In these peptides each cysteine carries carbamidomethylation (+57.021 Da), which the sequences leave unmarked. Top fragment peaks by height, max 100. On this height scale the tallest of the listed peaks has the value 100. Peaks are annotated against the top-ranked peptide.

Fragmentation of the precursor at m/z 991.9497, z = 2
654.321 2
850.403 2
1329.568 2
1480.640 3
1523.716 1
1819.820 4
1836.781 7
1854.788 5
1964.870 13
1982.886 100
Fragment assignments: 1480.640: y12 | 1819.820: y15 | 1836.781: b15 | 654.321: b11-NH3++ | 1982.886: parent
Possible peptides:
* YPIEHGIITNWDDMEK + a sodium ion in place of a proton (+21.982 Da) (site open), probability 40%
* something unlisted, probability 60%
Observed mass: 1981.885 Da

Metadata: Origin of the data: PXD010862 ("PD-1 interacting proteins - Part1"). The sample was obtained from Mus musculus. Sample details: material: CD4+ effector T cells; extract: Strep-Tactin affinity purification of PD-1 complexes. Digestion protease: trypsin. Instrument of acquisition: Orbitrap Fusion Lumos. Peaks come from MaxQuant's processed lists, in which most multiply charged fragments are given as 1+.